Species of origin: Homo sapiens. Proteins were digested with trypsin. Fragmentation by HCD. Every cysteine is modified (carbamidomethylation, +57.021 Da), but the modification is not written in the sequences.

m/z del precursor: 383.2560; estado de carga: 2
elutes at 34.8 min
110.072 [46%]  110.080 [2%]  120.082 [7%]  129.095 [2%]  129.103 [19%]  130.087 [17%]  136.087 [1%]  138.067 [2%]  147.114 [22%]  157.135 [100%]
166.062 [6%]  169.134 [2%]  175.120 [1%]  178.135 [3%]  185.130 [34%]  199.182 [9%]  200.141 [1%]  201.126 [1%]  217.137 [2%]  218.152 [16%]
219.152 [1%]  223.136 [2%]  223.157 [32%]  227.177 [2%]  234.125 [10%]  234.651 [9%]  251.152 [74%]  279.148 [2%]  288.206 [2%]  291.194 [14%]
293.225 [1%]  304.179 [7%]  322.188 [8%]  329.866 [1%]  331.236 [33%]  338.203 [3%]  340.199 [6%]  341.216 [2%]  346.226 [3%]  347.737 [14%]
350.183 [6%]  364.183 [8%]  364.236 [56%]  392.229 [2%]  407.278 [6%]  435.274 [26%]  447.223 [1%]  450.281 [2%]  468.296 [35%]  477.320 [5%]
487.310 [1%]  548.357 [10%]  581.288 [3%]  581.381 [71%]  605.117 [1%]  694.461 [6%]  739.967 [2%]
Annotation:
ion	m/z
y(1)	147.114
y(2)	218.152
y(3)	331.236
y(4)	468.296
y(4)(2+)	234.651
y(5)	581.381
y(5)(2+)	291.194
y(6)	694.461
y(6)(2+)	347.737
b(2)	185.130
b(4)	435.274
b(5)	548.357
y(1)-H2O	129.103
y(1)-NH3	130.087
y(2)-H2O	200.141
y(2)-NH3	201.126
a(2)	157.135
a(4)	407.278
internal LL-CO	199.182
internal LH-CO	223.157
internal LL	227.177
internal LH	251.152
internal HIA	322.188
internal LLH	364.236
internal LLHI	477.320
imm H	110.072
Putative peptide: ALLHIAK (very strong, 99%)
Elemental formula: C36H64N10O8
Calculated monoisotopic mass: 764.4909 Da
Error: +8.6 ppm
Matched intensity: 88%
Cleavages seen: 6 of 6
Protein: Mediator of RNA polymerase II transcription subunit 24 (MED24, O75448)
Position in protein: 176-182
Organism: Homo sapiens